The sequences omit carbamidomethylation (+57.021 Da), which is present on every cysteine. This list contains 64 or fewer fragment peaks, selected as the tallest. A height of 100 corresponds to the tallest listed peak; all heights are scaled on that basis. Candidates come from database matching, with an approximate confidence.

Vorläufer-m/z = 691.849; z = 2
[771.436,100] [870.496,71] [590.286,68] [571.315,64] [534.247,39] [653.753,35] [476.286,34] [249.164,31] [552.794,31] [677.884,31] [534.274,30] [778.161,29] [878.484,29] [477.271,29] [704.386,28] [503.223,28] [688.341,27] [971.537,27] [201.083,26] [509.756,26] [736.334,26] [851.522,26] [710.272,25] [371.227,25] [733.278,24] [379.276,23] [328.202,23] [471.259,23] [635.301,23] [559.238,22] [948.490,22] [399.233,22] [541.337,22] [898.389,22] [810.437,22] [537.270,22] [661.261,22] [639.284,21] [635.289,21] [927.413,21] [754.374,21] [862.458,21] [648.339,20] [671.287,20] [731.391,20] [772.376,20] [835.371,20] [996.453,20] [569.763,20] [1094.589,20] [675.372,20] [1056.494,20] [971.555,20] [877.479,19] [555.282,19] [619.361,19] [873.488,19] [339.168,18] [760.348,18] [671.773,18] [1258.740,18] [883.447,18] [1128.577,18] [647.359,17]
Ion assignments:
534.247 → y5
635.301 → y6
736.334 → y7
948.490 → y9
534.274 → b4
647.359 → b5
619.361 → a5
Potential peptides:
* (+26.02)-FFNVLTTNTDGK	speculative

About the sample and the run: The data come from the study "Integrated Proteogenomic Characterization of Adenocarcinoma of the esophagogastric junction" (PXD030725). Taxon: Homo sapiens. The protease here was trypsin. The instrument in this experiment was autoflex.